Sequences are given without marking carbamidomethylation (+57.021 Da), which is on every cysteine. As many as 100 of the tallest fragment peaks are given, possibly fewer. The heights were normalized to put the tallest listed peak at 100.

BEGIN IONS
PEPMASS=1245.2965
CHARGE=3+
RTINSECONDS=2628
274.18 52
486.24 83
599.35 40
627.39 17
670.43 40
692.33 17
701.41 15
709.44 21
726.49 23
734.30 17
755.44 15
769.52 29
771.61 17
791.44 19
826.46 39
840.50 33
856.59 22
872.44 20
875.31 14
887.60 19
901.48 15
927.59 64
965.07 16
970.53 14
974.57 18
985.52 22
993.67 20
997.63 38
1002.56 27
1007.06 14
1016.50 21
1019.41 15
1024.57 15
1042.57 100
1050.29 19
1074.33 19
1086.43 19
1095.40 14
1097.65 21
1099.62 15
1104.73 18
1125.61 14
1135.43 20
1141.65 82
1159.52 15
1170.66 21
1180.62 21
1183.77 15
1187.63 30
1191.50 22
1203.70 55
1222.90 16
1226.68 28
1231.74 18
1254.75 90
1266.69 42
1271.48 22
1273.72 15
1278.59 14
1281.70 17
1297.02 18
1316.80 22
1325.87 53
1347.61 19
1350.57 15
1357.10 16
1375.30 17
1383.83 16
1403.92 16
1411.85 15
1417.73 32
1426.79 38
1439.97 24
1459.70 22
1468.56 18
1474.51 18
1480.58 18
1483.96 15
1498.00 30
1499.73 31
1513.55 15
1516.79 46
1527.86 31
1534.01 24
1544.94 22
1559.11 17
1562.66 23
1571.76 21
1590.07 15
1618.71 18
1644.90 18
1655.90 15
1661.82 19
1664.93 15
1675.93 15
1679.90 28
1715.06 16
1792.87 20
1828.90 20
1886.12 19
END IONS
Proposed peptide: IQLGNTVFEGENDVYLLDGETTALVDTGVALPDVR (confidence 99%)
Formula: C164H261N41O58 | Theoretical neutral mass: 3732.8734 Da | Matched intensity: 47% | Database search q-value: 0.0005 | Measured neutral mass: 3732.868 Da
What each peak is:
  274.18 y2
  486.24 y4
  599.35 y5
  670.43 y6
  769.52 y7
  826.46 y8
  927.59 y9
  1042.57 y10
  1141.65 y11
  1254.75 y12
  1325.87 y13
  1426.79 y14
  1527.86 y15
  1828.90 y18
  1273.72 y24^2+
  627.39 b6
  726.49 b7
  1002.56 b9
  1417.73 b13
  1516.79 b14
  1679.90 b15
  840.50 b15^2+
  1792.87 b16
  1024.57 y10-H2O
  985.52 b9-NH3
  1170.66 b11-H2O
  1499.73 b14-NH3
  1231.74 b23-H2O^2+
  974.57 a9
  709.44 b7-NH3 or b13^2+
  1661.82 y31^2+ or b15-H2O

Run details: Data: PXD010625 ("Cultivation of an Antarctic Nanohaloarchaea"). Experimental condition: run type: fraction series; organism: Candidatus Nanohaloarchaeum antarcticus with Halorubrum lacusprofundi (enrichment co-culture); material: cells (whole cell protein extract); extract: SDS-PAGE gel slice, in-gel trypsin digest; fraction: gel slice below 52 kDa. The digest was prepared with trypsin. MS used: Orbitrap Fusion Lumos. Low-resolution MS/MS; allow 0.5 m/z on fragment masses.